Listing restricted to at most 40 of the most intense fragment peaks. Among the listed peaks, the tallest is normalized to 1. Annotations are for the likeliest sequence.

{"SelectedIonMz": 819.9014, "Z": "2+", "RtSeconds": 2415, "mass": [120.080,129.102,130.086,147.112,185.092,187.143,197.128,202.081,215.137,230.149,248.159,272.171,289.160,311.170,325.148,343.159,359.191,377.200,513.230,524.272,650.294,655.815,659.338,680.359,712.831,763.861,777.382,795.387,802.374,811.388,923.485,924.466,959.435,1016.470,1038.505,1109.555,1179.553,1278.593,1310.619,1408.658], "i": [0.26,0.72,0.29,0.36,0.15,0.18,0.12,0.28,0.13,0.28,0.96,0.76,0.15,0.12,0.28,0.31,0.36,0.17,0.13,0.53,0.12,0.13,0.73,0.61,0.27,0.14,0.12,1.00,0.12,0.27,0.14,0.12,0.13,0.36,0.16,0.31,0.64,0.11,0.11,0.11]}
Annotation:
immonium F: 120.080
y1-18: 129.102
y1-17: 130.086
y1: 147.112
a2: 187.143
b2-18: 197.128
internal NS: 202.081
b2: 215.137
y2-18: 230.149
y2: 248.159
b3-18: 311.170
y3-18: 359.191
y3: 377.200
b5-17: 513.230
y4: 524.272
y12(2+): 655.815
y6: 680.359
y13(2+): 712.831
y7-18: 777.382
y7: 795.387
parent-17(2+): 811.388
y8: 923.485
b9: 959.435
b10: 1016.470
y9: 1038.505
y10: 1109.555
y12: 1310.619
Interpretation: LTNSNADKN[Deamidated]GVFETK, 0.99
Elemental formula: C69H111N19O27
Theoretical neutral mass: 1637.7897 Da
Mass error: -0.9 ppm
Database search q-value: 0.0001
From protein: Glucosidase II subunit alpha (MEDL_10364, A0A8S3QER1)
Protein positions: 831-845
Observed mass: 1637.788 Da

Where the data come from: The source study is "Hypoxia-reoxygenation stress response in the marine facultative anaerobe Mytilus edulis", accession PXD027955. The analysed material came from Mytilus edulis. Experimental condition: material: digestive gland mitochondria; extract: phosphoprotein enrichment; treatment: normoxic control. The proteins underwent trypsin digestion. Instrument: Q Exactive.